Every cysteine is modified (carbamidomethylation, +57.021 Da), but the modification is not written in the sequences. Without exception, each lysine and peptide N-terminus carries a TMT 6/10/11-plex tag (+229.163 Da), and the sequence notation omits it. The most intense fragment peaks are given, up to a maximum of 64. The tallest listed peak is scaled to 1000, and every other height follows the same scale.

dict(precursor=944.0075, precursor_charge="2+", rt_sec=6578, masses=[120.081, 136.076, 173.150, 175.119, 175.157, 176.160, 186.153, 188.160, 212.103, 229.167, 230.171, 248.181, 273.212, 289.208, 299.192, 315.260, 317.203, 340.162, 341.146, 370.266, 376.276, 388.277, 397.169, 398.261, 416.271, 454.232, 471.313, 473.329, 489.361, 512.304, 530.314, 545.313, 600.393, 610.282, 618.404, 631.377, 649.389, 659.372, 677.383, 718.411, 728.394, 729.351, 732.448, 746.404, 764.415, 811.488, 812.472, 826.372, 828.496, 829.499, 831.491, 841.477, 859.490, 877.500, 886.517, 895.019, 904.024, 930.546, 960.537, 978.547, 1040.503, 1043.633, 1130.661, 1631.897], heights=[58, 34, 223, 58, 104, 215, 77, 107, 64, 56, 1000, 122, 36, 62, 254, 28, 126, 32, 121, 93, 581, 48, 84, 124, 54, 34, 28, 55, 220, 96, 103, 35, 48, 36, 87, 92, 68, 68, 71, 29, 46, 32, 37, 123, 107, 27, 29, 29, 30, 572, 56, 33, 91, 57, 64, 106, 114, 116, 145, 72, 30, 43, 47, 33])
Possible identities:
* S[Phospho]VNFSLTPNEIK - very likely, 90%
* SVNFS[Phospho]LTPNEIK - long shot, 5%
The fragments leave the site open.
Mods: phosphorylation on S1
Chemical formula: C76[13C]8H138N17[15N]2O27P
Precursor mass error: +2.6 ppm
Share of listed intensity explained: 58%
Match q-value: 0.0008
From protein: Microtubule-associated protein 1B (Map1b, P14873)
Residues: 1271-1282
Measured neutral mass: 1886.000 Da
Marked peaks (top candidate): intact tag at 230.17 | y1+ at 376.28 | y5+ at 829.50 | y2+ at 489.36 | b7-H3PO4+ at 960.54 | b2-H3PO4+ at 398.26 | b5-H3PO4+ at 746.40 | PNE internal at 341.15 | y6+ at 930.55 | precursor-H3PO4++ at 895.02 | b3-H3PO4+ at 512.30 | b6-H3PO4+ at 859.49 | y3+ at 618.40 | b1+ at 397.17 | b4-H3PO4+ at 659.37 | PN internal at 212.10 | imm. F at 120.08 | y3-H2O+ at 600.39 | y8+ at 1130.66 | y7+ at 1043.63 | y4+ at 732.45 | b3+ at 610.28 | PNEI internal at 454.23 | b7-H2O+ at 1040.50 | y5-NH3+ at 812.47 | b5-H2O+ at 826.37 | y5-H2O+ at 811.49

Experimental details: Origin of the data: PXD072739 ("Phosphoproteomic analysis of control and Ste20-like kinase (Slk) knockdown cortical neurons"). The sample material stems from Mus musculus. Enzyme: trypsin. MS/MS on Q Exactive, fragmentation by HCD.